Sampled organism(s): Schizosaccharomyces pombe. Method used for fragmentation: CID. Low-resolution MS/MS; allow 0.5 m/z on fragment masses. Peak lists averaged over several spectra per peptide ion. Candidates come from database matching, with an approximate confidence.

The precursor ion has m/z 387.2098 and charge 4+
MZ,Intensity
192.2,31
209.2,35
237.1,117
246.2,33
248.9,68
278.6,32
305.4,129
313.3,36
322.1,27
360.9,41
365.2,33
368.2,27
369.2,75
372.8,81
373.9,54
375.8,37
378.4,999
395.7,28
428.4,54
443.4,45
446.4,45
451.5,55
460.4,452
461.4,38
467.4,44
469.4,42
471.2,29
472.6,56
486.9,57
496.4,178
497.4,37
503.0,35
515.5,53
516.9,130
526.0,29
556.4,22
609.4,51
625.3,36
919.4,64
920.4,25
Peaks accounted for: 246.2 [y2 +VK], 496.4 [y4 +IH], 609.4 [y5 +I], 305.4 [y5²⁺], 443.4 [y7²⁺ +FE], 486.9 [y8²⁺ +S], 515.5 [y9²⁺ +G], 469.4 [b8²⁺], 365.2 [y3-H2O], 919.4 [b8-H2O], 460.4 [b8-H2O²⁺], 516.9 [b9-H2O²⁺], 497.4 [y4 M+1], 920.4 [b8-H2O M+1]
Peptide: EHHLGSFEIIHVK
Certainty: very strong, 99%
Molecular formula: C71H108N20O19
Explained intensity: 38%
Stretches of unproven order: E1-L4, F7-E8, I10-H11, V12-K13